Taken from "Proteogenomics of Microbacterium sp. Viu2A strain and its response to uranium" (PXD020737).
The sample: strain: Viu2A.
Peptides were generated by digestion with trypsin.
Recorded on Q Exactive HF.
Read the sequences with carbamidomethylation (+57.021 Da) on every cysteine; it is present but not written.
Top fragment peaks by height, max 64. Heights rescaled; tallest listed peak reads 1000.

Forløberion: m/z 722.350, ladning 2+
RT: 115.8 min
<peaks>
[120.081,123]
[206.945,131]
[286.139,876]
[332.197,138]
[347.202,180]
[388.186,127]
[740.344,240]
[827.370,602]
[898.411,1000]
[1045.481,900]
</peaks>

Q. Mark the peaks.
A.
imm(F)	120.081
b3	286.139
internal LFA	332.197
y3	347.202
y6	740.344
y7	827.370
y8	898.411
y9	1045.481

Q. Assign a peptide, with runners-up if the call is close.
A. IGDLFASFMDTAR
Match confidence: almost certain

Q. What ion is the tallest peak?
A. The identity of the m/z 898.411 peak is y8: the last 8 residues (ASFMDTAR), charge 1+.

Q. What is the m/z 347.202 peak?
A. That's y3 at m/z 347.202, in other words the last 3 residues (TAR), charge 1+.

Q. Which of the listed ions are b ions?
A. b3.

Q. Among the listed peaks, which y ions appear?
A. y3, y6, y7, y8 and y9.